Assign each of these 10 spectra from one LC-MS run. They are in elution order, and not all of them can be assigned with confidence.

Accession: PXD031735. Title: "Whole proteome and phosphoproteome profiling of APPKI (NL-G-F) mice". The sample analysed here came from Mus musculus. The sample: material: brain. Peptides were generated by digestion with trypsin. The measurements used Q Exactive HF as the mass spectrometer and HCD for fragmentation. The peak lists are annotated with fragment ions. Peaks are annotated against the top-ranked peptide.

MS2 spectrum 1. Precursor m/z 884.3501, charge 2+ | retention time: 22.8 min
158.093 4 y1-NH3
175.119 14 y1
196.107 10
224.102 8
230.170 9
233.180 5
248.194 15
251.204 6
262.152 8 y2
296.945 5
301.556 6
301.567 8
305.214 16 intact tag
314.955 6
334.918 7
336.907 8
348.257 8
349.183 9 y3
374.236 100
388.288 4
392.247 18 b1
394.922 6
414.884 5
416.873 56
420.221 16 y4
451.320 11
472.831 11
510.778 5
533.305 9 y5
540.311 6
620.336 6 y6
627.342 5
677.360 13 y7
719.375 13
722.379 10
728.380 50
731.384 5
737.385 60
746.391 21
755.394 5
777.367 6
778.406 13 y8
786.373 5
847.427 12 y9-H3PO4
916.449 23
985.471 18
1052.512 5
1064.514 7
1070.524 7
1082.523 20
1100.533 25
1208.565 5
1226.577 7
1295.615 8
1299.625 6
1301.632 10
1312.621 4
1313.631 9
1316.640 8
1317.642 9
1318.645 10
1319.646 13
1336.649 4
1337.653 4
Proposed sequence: [+304.2071]-SPS[+79.9663]S[+79.9663]S[+79.9663]TGSIASSR
Posterior probability: 0.45
Could also be: [+304.2071]-S[+79.9663]PSS[+79.9663]S[+79.9663]TGSIASSR - 0.20; [+304.2071]-S[+79.9663]PS[+79.9663]SS[+79.9663]TGSIASSR - 0.15; something unlisted - 0.20

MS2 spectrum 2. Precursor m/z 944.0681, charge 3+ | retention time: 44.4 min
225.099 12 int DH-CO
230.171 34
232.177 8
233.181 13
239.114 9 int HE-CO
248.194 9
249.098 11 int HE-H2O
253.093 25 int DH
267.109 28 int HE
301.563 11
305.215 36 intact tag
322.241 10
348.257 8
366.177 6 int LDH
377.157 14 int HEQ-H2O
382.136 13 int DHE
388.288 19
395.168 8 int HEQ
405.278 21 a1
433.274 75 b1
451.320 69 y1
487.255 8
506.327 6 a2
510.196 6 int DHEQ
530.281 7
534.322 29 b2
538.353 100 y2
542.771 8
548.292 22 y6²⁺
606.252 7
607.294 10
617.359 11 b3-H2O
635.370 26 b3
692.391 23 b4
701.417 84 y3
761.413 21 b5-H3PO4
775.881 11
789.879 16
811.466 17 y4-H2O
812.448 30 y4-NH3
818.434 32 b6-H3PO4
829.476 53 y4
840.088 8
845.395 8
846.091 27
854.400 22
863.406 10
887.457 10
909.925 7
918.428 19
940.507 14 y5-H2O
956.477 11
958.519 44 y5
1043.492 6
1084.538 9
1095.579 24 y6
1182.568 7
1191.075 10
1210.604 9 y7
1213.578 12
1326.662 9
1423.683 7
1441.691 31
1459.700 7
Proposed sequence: [+304.2071]-QTTGS[+79.9663]GS[+79.9663]S[+79.9663]QELDHEQYSK[+304.2071]
Posterior probability: 0.95
Cleavages seen: 11 of 17

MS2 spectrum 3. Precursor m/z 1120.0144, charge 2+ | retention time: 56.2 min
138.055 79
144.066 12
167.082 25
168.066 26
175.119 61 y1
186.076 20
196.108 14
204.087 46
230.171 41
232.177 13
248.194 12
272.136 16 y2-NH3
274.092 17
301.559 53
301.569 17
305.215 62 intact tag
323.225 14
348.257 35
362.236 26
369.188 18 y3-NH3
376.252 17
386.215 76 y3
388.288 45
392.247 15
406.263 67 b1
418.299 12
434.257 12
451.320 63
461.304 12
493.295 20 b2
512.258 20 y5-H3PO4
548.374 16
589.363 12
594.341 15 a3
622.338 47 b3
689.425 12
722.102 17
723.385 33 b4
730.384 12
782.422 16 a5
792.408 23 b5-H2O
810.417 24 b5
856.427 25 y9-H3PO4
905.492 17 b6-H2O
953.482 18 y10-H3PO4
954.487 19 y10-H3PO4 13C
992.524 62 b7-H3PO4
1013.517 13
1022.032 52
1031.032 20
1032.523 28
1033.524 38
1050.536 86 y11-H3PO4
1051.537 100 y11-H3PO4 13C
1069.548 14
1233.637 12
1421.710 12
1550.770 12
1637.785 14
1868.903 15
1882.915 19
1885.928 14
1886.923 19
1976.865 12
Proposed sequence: [+304.2071]-TSETSIS[+79.9663]PPGSSIGS[+79.9663]PNR selected as M+1
Posterior probability: 0.65
Could also be: [+304.2071]-TSETSIS[+79.9663]PPGS[+79.9663]SIGSPNR selected as M+1 - 0.10; something unlisted - 0.25

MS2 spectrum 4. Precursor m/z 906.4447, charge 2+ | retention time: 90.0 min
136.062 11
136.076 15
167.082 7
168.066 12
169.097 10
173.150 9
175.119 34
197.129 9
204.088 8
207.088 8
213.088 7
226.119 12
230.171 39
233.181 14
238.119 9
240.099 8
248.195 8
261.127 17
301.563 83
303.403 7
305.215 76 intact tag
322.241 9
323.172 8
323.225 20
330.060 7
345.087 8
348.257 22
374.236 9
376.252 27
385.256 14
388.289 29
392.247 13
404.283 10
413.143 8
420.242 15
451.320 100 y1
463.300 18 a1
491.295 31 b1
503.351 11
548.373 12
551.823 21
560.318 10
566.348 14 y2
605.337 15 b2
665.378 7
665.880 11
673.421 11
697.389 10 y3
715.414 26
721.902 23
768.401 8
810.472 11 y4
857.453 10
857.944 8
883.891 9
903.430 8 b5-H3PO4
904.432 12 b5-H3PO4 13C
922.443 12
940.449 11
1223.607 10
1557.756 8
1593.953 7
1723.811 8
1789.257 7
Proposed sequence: [+304.2071]-WNS[+79.9663]NDLMDK[+304.2071] selected as M+1
Posterior probability: 0.99
Cleavages seen: 6 of 8

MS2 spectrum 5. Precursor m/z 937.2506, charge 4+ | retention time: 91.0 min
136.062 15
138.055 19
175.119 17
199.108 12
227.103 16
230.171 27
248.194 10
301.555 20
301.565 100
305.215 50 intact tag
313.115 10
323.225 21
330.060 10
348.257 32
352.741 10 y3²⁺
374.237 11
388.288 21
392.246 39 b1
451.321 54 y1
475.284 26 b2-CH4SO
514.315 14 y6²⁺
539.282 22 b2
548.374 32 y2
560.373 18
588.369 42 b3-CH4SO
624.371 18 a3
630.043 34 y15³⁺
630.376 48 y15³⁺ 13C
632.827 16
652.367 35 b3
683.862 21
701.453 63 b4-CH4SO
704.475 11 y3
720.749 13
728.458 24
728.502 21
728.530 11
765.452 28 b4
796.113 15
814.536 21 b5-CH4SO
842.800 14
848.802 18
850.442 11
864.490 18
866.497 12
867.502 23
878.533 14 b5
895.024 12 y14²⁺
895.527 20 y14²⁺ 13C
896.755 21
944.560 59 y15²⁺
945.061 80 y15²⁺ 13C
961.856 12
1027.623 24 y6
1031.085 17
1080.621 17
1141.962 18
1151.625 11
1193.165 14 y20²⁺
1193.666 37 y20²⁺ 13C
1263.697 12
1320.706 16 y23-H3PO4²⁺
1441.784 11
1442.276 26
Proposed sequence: [+304.2071]-SM[+15.9949]IILQDS[+79.9663]APEVGDVPRPAPAATPPERPK[+304.2071] selected as M+2
Posterior probability: 0.90
Cleavages seen: 12 of 28

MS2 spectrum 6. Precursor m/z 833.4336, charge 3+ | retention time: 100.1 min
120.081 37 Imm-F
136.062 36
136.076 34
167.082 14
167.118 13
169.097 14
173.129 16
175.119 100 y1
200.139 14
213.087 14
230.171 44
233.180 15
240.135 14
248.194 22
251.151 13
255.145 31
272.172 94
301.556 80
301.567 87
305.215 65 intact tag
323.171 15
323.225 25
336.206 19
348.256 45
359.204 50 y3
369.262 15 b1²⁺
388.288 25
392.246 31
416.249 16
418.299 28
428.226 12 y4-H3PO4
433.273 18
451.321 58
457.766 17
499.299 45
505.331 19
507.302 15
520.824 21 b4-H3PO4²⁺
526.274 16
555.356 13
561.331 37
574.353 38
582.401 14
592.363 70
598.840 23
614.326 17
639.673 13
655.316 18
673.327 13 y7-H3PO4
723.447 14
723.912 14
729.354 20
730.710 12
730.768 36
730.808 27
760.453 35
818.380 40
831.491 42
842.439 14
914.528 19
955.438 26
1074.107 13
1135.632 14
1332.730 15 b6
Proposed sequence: [+304.2071]-K[+304.2071]FSS[+79.9663]PPPLAIGTSS[+79.9663]PSR selected as M+1
Posterior probability: 0.65
Could also be: [+304.2071]-K[+304.2071]FS[+79.9663]SPPPLAIGTSS[+79.9663]PSR selected as M+1 - 0.05; something unlisted - 0.30

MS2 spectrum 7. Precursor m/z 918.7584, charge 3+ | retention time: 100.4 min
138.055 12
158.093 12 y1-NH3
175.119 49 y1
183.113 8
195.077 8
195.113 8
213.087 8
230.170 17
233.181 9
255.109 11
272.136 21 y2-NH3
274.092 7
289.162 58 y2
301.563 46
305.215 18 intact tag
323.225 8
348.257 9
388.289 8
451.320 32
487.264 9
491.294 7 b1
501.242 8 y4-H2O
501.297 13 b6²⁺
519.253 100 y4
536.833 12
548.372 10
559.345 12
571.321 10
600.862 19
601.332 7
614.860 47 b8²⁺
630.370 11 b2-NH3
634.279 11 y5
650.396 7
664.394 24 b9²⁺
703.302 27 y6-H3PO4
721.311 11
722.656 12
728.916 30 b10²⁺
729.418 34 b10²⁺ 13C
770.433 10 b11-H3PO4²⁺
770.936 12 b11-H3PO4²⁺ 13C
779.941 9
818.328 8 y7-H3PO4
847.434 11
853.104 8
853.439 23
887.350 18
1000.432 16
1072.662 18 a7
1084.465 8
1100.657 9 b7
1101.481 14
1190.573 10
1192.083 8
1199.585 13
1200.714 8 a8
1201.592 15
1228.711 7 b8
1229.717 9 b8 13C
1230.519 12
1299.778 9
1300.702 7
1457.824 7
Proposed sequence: [+304.2071]-WRPSIGVQVET[+79.9663]ISDS[+79.9663]DTENR selected as M+1
Posterior probability: 0.50
Could also be: [+304.2071]-WRPSIGVQVET[+79.9663]IS[+79.9663]DSDTENR selected as M+1 - 0.35; [+304.2071]-WRPSIGVQVETIS[+79.9663]DS[+79.9663]DTENR selected as M+1 - 0.10

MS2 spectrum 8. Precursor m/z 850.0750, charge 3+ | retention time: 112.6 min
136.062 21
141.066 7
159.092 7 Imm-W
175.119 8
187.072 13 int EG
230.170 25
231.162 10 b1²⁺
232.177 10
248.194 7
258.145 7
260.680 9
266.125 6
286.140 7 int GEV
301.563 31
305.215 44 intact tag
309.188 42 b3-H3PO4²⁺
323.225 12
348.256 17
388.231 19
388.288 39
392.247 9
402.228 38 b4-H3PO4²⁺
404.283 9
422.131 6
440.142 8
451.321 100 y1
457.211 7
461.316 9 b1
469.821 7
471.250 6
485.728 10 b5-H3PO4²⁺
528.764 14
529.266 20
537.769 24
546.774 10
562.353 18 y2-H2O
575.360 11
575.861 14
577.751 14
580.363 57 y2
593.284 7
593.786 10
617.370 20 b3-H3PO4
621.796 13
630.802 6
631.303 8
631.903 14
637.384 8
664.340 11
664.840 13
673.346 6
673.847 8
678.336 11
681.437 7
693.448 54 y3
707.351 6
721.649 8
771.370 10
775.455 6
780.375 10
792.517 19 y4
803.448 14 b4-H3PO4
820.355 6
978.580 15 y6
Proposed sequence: [+304.2071]-RSS[+79.9663]WS[+79.9663]SDEGIGEVLEK[+304.2071] selected as M+1
Posterior probability: 0.60
Could also be: [+304.2071]-RS[+79.9663]SWS[+79.9663]SDEGIGEVLEK[+304.2071] selected as M+1 - 0.10; [+304.2071]-RSS[+79.9663]WSS[+79.9663]DEGIGEVLEK[+304.2071] selected as M+1 - 0.10; something unlisted - 0.20

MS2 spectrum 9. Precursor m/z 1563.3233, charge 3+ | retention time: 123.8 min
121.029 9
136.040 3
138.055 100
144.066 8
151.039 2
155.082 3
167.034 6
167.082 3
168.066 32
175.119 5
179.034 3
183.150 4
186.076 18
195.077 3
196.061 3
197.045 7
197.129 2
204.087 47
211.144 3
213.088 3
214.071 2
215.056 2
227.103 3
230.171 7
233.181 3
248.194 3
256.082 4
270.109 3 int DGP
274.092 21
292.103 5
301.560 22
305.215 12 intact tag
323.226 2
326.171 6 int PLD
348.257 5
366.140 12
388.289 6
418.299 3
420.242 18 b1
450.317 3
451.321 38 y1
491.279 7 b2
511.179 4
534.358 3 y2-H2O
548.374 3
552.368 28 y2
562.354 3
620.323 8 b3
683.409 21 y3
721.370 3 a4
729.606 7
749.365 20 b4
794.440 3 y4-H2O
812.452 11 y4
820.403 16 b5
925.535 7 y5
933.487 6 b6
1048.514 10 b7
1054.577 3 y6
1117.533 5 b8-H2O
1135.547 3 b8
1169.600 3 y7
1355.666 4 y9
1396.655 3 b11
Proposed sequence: [+304.2071]-DAEEALDSFGGAPLDN[+0.9840]S[+79.9663]ADDADADGPGDSGDGEDELEMTK[+304.2071]
Posterior probability: 0.55
Could also be: [+304.2071]-DAEEALDSFGGAPLDNSADDADADGPGDS[+79.9663]GDGEDELEMTK[+304.2071] selected as M+1 - 0.20; [+304.2071]-DAEEALDSFGGAPLDNS[+79.9663]ADDADADGPGDSGDGEDELEMTK[+304.2071] selected as M+1 - 0.15

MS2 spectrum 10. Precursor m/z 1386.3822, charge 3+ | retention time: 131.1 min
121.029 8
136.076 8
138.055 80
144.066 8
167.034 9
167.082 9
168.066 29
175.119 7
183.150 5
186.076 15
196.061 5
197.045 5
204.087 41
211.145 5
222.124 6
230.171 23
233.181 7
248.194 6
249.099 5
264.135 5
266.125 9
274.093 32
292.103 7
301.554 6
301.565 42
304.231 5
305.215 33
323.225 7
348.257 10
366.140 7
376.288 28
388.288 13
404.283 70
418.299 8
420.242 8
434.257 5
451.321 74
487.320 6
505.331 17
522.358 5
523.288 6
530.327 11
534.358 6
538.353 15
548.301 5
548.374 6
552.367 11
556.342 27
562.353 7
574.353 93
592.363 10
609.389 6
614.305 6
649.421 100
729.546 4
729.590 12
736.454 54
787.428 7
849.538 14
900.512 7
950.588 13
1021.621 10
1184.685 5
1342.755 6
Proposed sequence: unassigned